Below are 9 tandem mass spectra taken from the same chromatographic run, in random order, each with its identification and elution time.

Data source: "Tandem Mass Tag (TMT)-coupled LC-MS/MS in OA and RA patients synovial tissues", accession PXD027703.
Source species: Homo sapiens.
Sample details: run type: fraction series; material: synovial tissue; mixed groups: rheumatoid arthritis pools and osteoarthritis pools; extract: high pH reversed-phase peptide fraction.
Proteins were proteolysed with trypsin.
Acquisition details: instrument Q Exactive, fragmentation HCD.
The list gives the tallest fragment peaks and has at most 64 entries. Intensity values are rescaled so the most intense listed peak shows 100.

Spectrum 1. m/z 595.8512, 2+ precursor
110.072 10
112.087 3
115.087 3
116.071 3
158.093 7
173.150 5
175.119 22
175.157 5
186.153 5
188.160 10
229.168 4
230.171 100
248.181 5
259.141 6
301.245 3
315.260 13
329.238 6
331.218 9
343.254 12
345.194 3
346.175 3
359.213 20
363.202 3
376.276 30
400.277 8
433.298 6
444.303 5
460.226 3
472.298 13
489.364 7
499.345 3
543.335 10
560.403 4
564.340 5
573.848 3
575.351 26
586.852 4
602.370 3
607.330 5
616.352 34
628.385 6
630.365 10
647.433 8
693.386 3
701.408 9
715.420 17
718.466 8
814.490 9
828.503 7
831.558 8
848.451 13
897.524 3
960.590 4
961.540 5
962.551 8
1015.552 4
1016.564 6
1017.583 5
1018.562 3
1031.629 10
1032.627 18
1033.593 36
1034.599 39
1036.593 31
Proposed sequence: [+229.1629]-IGTDVLSTR
How sure: very strong, 99%
Not ruled out: none in contention
Peak annotations:
| m/z | ion |
|---|---|
| 230.171 | cleaved tag |
| 616.352 | b4 |
| 575.351 | y5 |
| 175.119 | y1 |
| 715.420 | b5 |
| 315.260 | a1 |
| 848.451 | y8 |
| 343.254 | b1 |
| 400.277 | b2 |
| 158.093 | y1-NH3 |
| 828.503 | b6 |
| 259.141 | y2-NH3 |
| 586.852 | p-H2O²⁺ |
| 346.175 | y3-NH3 |
| 363.202 | y3 |
| 897.524 | b7-H2O |
| 112.087 | immonium R-NH3 |
Eluted at 27.0 min

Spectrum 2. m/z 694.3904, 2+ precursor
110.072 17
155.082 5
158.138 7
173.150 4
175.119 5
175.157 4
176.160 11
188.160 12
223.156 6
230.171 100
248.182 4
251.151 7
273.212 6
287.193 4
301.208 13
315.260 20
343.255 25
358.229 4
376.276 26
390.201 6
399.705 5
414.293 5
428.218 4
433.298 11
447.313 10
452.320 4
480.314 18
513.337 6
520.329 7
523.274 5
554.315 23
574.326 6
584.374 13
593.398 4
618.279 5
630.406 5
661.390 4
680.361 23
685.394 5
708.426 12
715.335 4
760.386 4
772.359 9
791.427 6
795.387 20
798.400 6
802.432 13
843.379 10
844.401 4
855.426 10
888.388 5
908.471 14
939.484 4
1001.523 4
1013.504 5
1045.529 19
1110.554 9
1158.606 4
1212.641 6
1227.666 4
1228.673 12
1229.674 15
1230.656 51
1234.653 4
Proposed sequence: [+229.1629]-IHLDC[+57.0215]SGK[+229.1629]
How sure: very strong, 99%
Not ruled out: none in contention
Peak annotations:
| m/z | ion |
|---|---|
| 230.171 | cleaved tag |
| 376.276 | y1 |
| 343.255 | b1 |
| 680.361 | y4 |
| 795.387 | y5 |
| 315.260 | a1 |
| 1045.529 | y7 |
| 480.314 | b2 |
| 110.072 | immonium H |
| 908.471 | y6 |
| 708.426 | b4 |
| 433.298 | y2 |
| 520.329 | y3 |
| 685.394 | p-H2O²⁺ |
| 523.274 | y7²⁺ |
| 452.320 | a2 |
| 593.398 | b3 |
Eluted at 21.0 min

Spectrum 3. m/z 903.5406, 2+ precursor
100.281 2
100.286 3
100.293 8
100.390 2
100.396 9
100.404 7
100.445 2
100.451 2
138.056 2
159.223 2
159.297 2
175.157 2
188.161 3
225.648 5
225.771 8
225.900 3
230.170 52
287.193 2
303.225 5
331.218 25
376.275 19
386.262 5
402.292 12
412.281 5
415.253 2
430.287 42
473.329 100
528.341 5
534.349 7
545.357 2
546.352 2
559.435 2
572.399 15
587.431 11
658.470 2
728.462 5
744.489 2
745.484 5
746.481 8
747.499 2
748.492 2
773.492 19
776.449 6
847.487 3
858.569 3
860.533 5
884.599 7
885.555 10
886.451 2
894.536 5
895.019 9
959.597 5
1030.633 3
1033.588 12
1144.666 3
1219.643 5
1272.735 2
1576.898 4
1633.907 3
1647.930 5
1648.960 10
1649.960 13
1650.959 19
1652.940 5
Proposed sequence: [+229.1629]-K[+229.1629]ADSVANQGTK[+229.1629]
How sure: very strong, 99%
Not ruled out: none in contention
Peak annotations:
| m/z | ion |
|---|---|
| 230.170 | cleaved tag |
| 376.275 | y1 |
| 773.492 | b3 |
| 1033.588 | y8 |
| 587.431 | b1 |
| 895.019 | p-NH3²⁺ |
| 534.349 | y3 |
| 776.449 | y5 |
| 1219.643 | y10 |
| 894.536 | p-H2O²⁺ |
| 860.533 | b4 |
| 959.597 | b5 |
| 847.487 | y6 |
| 1030.633 | b6 |
| 1144.666 | b7 |
| 559.435 | a1 |
| 1272.735 | b8 |
| 658.470 | b2 |
Eluted at 15.5 min

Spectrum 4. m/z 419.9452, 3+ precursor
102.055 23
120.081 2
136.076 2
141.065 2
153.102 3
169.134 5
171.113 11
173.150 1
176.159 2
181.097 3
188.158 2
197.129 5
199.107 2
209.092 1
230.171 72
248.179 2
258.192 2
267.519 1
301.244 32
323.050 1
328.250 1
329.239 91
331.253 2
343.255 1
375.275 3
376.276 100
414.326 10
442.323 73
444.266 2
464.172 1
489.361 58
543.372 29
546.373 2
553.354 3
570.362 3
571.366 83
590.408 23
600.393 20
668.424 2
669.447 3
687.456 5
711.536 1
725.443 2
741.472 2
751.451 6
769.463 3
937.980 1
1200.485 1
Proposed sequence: [+229.1629]-VLEPTLK[+229.1629]
How sure: very strong, 99%
Not ruled out: none in contention
Peak annotations:
| m/z | ion |
|---|---|
| 376.276 | y1 |
| 329.239 | b1 |
| 571.366 | b3 |
| 442.323 | b2 |
| 230.171 | cleaved tag |
| 489.361 | y2 |
| 301.244 | a1 |
| 543.372 | a3 |
| 590.408 | y3 |
| 102.055 | immonium E |
| 171.113 | int PT-CO |
| 414.326 | a2 |
| 751.451 | b5-H2O |
| 687.456 | y4 |
| 769.463 | b5 |
| 553.354 | b3-H2O |
| 181.097 | int PT-H2O |
| 669.447 | y4-H2O |
| 199.107 | int PT |
| 668.424 | b4 |
| 741.472 | a5 |
Eluted at 29.0 min

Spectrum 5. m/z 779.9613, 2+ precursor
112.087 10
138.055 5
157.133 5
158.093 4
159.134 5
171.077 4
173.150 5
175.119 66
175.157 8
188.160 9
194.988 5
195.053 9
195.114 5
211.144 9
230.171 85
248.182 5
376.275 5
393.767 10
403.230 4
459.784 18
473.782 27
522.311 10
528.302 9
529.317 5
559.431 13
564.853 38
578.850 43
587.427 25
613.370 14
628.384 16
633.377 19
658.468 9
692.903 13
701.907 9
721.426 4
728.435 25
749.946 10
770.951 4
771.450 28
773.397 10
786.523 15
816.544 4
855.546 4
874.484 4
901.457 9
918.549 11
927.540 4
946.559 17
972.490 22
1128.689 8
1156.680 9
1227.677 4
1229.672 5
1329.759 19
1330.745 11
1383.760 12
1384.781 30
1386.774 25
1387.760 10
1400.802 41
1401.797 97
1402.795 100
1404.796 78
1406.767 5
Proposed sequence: [+229.1629]-K[+229.1629]AQC[+57.0215]PIVER
How sure: very strong, 99%
Not ruled out: none in contention
Peak annotations:
| m/z | ion |
|---|---|
| 230.171 | cleaved tag |
| 175.119 | y1 |
| 578.850 | b6²⁺ |
| 1384.781 | b8 |
| 771.450 | p-NH3²⁺ |
| 473.782 | b4²⁺ |
| 587.427 | b1 |
| 972.490 | y8 |
| 946.559 | b4 |
| 628.384 | b7²⁺ |
| 786.523 | b3 |
| 613.370 | y5 |
| 559.431 | a1 |
| 692.903 | b8²⁺ |
| 522.311 | b5²⁺ |
| 112.087 | immonium R-NH3 |
| 773.397 | y6 |
| 901.457 | y7 |
| 1156.680 | b6 |
| 658.468 | b2 |
| 158.093 | y1-NH3 |
| 770.951 | p-H2O²⁺ |
| 403.230 | y3 |
Eluted at 17.1 min

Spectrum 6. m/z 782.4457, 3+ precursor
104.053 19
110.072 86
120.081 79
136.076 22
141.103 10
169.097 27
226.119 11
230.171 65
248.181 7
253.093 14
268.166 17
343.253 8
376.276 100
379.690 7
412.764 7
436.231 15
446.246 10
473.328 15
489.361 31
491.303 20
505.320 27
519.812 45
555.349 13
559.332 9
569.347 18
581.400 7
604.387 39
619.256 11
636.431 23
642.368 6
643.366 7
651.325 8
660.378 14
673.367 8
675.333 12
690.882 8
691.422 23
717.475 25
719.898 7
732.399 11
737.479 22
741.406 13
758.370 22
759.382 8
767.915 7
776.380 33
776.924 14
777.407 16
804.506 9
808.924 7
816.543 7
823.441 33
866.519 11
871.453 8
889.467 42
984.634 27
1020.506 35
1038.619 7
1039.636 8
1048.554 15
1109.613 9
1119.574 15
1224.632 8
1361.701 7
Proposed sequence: [+229.1629]-ENMATLMVLEPAVIVEK[+229.1629]
How sure: very strong, 99%
Not ruled out: none in contention
Peak annotations:
| m/z | ion |
|---|---|
| 376.276 | y1 |
| 230.171 | cleaved tag |
| 889.467 | b6 |
| 604.387 | y3 |
| 1020.506 | b7 |
| 776.380 | b5 |
| 984.634 | y7 |
| 505.320 | y2 |
| 717.475 | y4 |
| 758.370 | b5-H2O |
| 104.053 | immonium M |
| 268.166 | int PAV |
| 1119.574 | b8 |
| 675.333 | b4 |
| 871.453 | b6-H2O |
| 1361.701 | b10 |
| 816.543 | y5 |
Eluted at 53.3 min

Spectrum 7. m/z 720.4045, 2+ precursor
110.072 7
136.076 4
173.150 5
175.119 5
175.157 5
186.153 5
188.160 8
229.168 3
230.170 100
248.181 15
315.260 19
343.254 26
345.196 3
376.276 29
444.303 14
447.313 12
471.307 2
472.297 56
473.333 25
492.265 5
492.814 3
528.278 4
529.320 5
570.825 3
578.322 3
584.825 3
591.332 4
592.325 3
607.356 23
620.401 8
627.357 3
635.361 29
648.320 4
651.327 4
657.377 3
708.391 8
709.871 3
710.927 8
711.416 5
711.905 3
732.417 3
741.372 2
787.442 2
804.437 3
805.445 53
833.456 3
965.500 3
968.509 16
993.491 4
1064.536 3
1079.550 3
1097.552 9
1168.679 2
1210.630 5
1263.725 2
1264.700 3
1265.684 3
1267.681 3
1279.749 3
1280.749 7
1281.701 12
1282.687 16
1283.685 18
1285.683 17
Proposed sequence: [+229.1629]-LEYPTC[+57.0215]AK[+229.1629]
How sure: very strong, 99%
Not ruled out: none in contention
Peak annotations:
| m/z | ion |
|---|---|
| 230.170 | cleaved tag |
| 472.297 | b2 |
| 805.445 | y5 |
| 376.276 | y1 |
| 635.361 | b3 |
| 343.254 | b1 |
| 315.260 | a1 |
| 968.509 | y6 |
| 444.303 | a2 |
| 447.313 | y2 |
| 1097.552 | y7 |
| 708.391 | y4 |
| 993.491 | b6 |
| 136.076 | immonium Y |
| 833.456 | b5 |
| 965.500 | a6 |
| 1064.536 | b7 |
| 732.417 | b4 |
| 1079.550 | y7-H2O |
| 787.442 | y5-H2O |
Eluted at 25.7 min

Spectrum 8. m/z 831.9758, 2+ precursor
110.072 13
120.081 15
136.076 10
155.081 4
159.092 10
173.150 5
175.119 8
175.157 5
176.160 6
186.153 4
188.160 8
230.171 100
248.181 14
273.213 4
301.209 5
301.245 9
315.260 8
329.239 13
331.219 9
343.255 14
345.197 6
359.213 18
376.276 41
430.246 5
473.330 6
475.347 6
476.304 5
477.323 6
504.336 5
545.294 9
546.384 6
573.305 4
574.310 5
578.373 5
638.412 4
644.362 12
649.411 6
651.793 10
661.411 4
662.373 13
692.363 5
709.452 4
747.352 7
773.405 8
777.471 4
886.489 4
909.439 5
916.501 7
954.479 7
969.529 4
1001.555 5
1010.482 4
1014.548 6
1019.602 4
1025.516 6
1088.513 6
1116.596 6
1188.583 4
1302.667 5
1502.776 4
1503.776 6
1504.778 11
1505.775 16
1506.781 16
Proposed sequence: [+229.1629]-LWDELQATTK[+229.1629]
How sure: very strong, 99%
Not ruled out: none in contention
Peak annotations:
| m/z | ion |
|---|---|
| 230.171 | cleaved tag |
| 376.276 | y1 |
| 343.255 | b1 |
| 644.362 | b3 |
| 159.092 | immonium W |
| 773.405 | b4 |
| 315.260 | a1 |
| 477.323 | y2 |
| 649.411 | y4 |
| 1014.548 | b6 |
| 578.373 | y3 |
| 886.489 | b5 |
| 1019.602 | y7 |
| 777.471 | y5 |
Eluted at 43.4 min

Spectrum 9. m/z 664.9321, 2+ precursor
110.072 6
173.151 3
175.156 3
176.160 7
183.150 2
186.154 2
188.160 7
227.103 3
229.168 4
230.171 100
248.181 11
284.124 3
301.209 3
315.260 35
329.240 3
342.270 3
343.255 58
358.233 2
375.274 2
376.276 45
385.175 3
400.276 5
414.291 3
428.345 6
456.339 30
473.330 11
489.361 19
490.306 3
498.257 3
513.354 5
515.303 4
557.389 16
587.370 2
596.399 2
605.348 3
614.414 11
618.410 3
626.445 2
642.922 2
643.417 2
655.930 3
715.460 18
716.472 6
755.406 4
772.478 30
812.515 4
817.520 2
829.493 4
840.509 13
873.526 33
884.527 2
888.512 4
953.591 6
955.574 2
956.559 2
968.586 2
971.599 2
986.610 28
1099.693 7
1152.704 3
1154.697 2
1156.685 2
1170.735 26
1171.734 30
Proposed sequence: [+229.1629]-IITGPEIK[+229.1629]
How sure: very strong, 99%
Not ruled out: none in contention
Peak annotations:
| m/z | ion |
|---|---|
| 230.171 | cleaved tag |
| 343.255 | b1 |
| 376.276 | y1 |
| 315.260 | a1 |
| 873.526 | y6 |
| 456.339 | b2 |
| 772.478 | y5 |
| 986.610 | y7 |
| 489.361 | y2 |
| 715.460 | y4 |
| 557.389 | b3 |
| 840.509 | b6 |
| 614.414 | b4 |
| 428.345 | a2 |
| 953.591 | b7 |
| 812.515 | a6 |
| 284.124 | int GPE |
| 618.410 | y3 |
| 655.930 | p-H2O²⁺ |
| 385.175 | int TGPE |
| 227.103 | int PE |
| 358.233 | y4²⁺ |
| 596.399 | b4-H2O |
Eluted at 30.2 min